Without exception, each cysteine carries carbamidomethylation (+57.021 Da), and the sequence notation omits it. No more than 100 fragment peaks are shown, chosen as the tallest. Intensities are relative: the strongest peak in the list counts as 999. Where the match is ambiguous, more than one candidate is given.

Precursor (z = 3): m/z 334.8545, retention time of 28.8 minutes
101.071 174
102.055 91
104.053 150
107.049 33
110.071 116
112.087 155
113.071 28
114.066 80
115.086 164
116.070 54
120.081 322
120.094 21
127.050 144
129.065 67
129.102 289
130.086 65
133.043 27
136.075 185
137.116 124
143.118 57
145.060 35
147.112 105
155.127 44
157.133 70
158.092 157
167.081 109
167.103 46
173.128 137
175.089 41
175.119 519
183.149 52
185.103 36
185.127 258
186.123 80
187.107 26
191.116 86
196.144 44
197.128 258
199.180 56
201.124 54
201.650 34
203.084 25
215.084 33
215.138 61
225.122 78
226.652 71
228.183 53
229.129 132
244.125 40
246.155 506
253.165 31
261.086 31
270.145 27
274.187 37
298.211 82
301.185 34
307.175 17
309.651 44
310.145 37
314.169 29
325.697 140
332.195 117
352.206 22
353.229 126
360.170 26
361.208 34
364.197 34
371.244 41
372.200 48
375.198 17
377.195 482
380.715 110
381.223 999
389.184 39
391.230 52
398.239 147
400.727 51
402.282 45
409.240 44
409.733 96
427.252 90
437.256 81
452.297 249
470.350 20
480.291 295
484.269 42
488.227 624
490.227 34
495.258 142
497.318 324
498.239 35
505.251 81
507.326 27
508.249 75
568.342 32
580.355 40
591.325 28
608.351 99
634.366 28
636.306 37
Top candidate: ELRVQMAR
Est. probability: 0.99
Calculated monoisotopic mass: 1001.5440 Da
Mass error: -2.4 ppm
Share of listed intensity explained: 49%
Bond coverage: 6 of 7
Protein's organism: Homo sapiens
Precursor neutral mass: 1001.542 Da
Stretches of unproven order: R3-V4
Annotated peaks: 175.119 -> y(1) | 246.155 -> y(2) | 377.195 -> y(3) | 505.251 -> y(4) | 380.715 -> y(6)++ | 437.256 -> y(7)++ | 158.092 -> y(1)-NH3 | 229.129 -> y(2)-NH3 | 360.170 -> y(3)-NH3 | 488.227 -> y(4)-NH3 | 372.200 -> y(6)-NH3++ | 225.122 -> b(2)-H2O | 381.223 -> b(3)-H2O | 191.116 -> b(3)-H2O++ | 480.291 -> b(4)-H2O | 608.351 -> b(5)-H2O | 102.055 -> a(1) | 215.138 -> a(2) | 175.089 -> int MA-CO | 203.084 -> int MA | 497.318 -> int LRVQ | 101.071 -> Q immonium | 104.053 -> M immonium | 112.087 -> R-NH3 immonium

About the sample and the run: Organism: Homo sapiens. Experimental condition: material: UPS1 protein standard spike-in; dose: 600 fmol UPS1; method: Q Exactive shotgun LC-MS/MS. Protein cleavage by trypsin. Which fragmentation method? HCD.